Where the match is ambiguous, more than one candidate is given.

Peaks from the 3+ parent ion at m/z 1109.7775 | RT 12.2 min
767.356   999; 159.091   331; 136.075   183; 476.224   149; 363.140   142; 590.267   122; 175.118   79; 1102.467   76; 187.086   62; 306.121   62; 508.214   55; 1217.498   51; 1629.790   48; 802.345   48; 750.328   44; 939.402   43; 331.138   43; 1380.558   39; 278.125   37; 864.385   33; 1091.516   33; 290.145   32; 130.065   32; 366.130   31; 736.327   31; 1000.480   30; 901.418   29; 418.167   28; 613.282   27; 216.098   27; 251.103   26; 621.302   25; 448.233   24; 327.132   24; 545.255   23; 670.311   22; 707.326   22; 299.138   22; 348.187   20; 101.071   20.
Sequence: SGWSSQSDYYASYYSSQYDYGDPGHWDR
Probability: 90%
Next best: nothing close
Modifications: none
Formula: C149H187N37O52
Matched intensity: 72%
Bond coverage: 11 of 27
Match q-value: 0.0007
Neutral mass: 3326.311 Da
Assignments:
y6: 767.356
imm W: 159.091
imm Y: 136.075
y3: 476.224
y1: 175.118
y9: 1102.467
y10: 1217.498
y6-NH3: 750.328
y8: 939.402
b3: 331.138
y11: 1380.558
y2: 290.145
SDY internal: 366.130
b4: 418.167
y4: 613.282
SQ internal: 216.098
SY internal: 251.103
YY internal: 327.132
YY-CO internal: 299.138
imm Q: 101.071

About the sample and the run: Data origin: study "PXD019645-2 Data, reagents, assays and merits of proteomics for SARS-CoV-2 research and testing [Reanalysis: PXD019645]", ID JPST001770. Enzyme: trypsin. The mass spectrometer was Orbitrap Fusion Lumos.